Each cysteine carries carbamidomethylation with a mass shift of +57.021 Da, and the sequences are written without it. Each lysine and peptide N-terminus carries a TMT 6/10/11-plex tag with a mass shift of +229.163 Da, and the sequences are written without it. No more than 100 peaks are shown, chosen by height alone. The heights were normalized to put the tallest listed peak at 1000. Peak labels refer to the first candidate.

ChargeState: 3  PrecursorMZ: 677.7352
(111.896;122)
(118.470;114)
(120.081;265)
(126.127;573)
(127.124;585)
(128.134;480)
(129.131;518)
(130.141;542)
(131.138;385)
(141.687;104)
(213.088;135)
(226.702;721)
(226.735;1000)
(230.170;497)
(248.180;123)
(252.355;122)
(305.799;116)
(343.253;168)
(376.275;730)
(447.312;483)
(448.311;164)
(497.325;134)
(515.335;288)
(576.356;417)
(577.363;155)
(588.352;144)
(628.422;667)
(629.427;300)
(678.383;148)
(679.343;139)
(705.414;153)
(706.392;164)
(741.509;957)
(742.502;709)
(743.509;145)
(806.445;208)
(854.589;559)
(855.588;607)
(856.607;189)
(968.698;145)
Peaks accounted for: 126.127 tag reporter, 127.124 tag reporter, 128.134 tag reporter, 129.131 tag reporter, 130.141 tag reporter, 131.138 tag reporter, 230.170 intact tag, 343.253 b1, 376.275 y1, 447.312 y2, 448.311 y2 iso1, 497.325 b3-H2O, 515.335 b3, 576.356 y3, 577.363 y3 iso1, 628.422 b4, 629.427 b4 iso1, 741.509 b5, 742.502 b5 iso1, 743.509 b5 iso2, 806.445 y5, 854.589 b6, 855.588 b6 iso1
Proposed peptide: LATLLLLEETEEAK (0.99)
Calculated mass: 2030.1917 Da | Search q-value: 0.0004 | Stretches of unproven order: A2-T3, L7-E9, T10-E11

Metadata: The sample comes from Arabidopsis thaliana. Sample conditions: material: whole seedlings. Peptides were generated by digestion with trypsin. Instrument: Q Exactive, HCD.